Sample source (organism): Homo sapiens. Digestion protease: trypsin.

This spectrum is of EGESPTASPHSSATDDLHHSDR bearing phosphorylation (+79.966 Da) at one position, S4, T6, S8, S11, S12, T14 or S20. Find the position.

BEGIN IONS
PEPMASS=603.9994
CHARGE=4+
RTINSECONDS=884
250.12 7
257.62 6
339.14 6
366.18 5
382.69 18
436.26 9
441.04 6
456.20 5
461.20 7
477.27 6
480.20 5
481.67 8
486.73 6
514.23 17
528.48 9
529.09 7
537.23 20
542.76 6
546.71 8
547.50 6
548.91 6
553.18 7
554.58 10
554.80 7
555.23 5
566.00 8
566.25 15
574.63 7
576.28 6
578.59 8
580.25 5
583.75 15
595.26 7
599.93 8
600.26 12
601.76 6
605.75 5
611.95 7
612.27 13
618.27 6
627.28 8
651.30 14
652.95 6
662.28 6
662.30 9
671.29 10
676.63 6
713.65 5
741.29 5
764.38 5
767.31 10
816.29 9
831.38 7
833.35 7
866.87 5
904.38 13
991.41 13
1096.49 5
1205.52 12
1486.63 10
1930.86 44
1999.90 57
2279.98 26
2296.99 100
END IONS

The modification is located at S4, i.e. EGES(+79.97)PTASPHSSATDDLHHSDR. The observation of y17+++ at 611.95 and y18 at 1930.86 is consistent with S4 and inconsistent with T6. What is seen for y15+++ at 554.58, y17+++ at 611.95 and y18 at 1930.86 fits S4 and does not fit S8. S4 accounts for y15+++ at 554.58, y17+++ at 611.95 and y18 at 1930.86, which S11 cannot do.

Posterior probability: 0.85
Competing matches: EGESPT(+79.97)ASPHSSATDDLHHSDR (confidence 0.05); EGESPTAS(+79.97)PHSSATDDLHHSDR (confidence 0.05)
Peak labels (first sequence): 514.23 y4, 257.62 y4++, 651.30 y5, 764.38 y6, 382.69 y6++, 583.75 y10++, 627.28 y11++, 831.38 y15++, 554.58 y15+++, 866.87 y16++, 611.95 y17+++, 1930.86 y18, 618.27 y11-H2O++, 662.28 y12-NH3++, 1999.90 y19-H3PO4, 741.29 b8-H3PO4, 816.29 b16-H2O++